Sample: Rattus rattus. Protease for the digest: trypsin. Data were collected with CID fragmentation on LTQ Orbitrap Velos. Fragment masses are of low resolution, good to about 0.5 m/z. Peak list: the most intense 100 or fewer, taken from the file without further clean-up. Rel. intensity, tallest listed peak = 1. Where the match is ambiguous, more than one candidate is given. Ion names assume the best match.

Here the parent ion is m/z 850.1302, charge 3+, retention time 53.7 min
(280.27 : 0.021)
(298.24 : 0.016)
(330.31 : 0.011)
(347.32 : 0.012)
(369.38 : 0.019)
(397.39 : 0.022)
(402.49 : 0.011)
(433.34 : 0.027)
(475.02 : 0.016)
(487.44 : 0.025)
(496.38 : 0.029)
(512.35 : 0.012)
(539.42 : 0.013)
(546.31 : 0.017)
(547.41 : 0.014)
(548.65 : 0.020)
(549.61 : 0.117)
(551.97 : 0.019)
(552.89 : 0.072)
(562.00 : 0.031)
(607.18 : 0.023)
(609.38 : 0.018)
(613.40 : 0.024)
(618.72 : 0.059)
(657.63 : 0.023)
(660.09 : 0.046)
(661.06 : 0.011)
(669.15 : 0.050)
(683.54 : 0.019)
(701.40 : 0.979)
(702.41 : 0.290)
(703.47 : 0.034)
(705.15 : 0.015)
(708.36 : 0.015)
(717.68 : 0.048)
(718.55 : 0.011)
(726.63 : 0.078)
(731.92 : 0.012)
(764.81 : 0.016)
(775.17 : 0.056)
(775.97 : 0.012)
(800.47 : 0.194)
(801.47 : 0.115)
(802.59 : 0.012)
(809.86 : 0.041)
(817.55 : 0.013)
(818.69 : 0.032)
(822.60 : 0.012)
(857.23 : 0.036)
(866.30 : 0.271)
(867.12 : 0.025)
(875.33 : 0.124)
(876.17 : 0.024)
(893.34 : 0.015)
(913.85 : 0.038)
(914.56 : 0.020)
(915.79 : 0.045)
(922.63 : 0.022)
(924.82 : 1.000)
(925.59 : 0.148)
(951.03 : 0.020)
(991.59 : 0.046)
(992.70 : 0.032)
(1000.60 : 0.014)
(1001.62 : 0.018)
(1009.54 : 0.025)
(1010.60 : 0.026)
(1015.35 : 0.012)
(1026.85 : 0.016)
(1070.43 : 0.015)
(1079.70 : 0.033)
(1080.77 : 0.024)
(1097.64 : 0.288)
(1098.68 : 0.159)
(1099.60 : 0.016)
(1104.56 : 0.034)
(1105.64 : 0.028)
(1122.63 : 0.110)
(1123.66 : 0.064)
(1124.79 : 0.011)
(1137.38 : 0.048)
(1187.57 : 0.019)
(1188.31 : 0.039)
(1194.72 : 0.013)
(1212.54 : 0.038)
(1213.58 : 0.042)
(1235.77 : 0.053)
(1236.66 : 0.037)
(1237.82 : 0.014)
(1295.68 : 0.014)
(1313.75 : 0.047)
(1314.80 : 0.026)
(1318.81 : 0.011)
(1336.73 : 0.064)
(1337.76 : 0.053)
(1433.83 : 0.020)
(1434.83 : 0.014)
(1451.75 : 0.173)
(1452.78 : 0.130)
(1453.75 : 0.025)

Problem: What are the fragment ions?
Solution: 924.82 b15^2+, 701.40 y6, 702.41 y6 M+1, 1097.64 y10, 866.30 b14-18^2+, 800.47 y7, 1451.75 b11, 1098.68 y10 M+1, 1452.78 b11 M+1, 875.33 b14^2+, 549.61 y10^2+, 801.47 y7 M+1, 1122.63 b8, 726.63 b11^2+, 1336.73 b10, 1123.66 b8 M+1, 1337.76 b10 M+1, 1235.77 b9, 1313.75 y12, 991.59 b7-18, 1236.66 b9 M+1, 1104.56 b8-18, 992.70 b7-18 M+1, 433.34 b1, 1314.80 y12 M+1, 1009.54 b7, 922.63 b6, 1433.83 b11-18

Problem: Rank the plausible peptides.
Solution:
  (itraq8)-QLSTSTSILTDPSLVPEQATR [very high]

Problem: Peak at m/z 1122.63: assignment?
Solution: At m/z 1122.63 the ion is b8, which denotes the first 8 residues (QLSTSTSI), charge 1+.

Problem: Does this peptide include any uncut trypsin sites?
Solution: There are none.

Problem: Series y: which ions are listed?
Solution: y6, y7, y10 and y12.